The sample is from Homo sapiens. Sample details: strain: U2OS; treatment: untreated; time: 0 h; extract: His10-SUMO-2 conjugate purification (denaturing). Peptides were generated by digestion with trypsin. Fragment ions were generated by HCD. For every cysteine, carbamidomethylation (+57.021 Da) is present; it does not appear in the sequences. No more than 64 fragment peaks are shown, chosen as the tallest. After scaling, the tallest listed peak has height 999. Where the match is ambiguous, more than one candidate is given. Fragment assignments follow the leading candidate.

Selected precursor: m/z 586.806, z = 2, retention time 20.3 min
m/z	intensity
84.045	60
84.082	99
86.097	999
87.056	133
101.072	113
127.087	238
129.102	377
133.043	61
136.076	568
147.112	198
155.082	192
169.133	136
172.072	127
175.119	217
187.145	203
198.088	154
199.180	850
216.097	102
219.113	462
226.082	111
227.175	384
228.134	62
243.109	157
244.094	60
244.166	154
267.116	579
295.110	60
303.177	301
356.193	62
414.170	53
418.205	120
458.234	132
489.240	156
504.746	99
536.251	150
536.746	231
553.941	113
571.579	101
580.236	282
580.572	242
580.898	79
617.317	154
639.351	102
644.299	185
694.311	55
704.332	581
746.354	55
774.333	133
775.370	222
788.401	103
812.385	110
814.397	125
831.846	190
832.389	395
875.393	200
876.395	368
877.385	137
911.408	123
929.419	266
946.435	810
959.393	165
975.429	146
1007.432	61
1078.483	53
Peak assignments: 175.12 y1 +R, 303.18 y3 +GA, 418.21 y4 +D, 489.24 y5 +A, 704.33 y7 +SQ, 775.37 y8 +A, 832.39 y9 +G, 946.44 y10 +N, 227.18 b2 +LL, 199.18 a2, 198.09 internal GAS-H2O, 216.10 internal GAS, 243.11 internal NGA, 244.09 internal ADG, 356.19 internal LNGA, 84.05 immonium Q-NH3, 86.10 immonium L/I, 87.06 immonium N, 101.07 immonium Q
Sequence: LLNGASQADGAR, 0.99
Mods: none
Elemental formula: C47H81N17O18
Calculated monoisotopic mass: 1171.5945 Da
Share of listed intensity explained: 43%
Bond coverage: 8 of 11
From protein: Zinc finger protein 516 (ZNF516, Q92618)
Protein's organism: Homo sapiens
Measured neutral mass: 1171.597 Da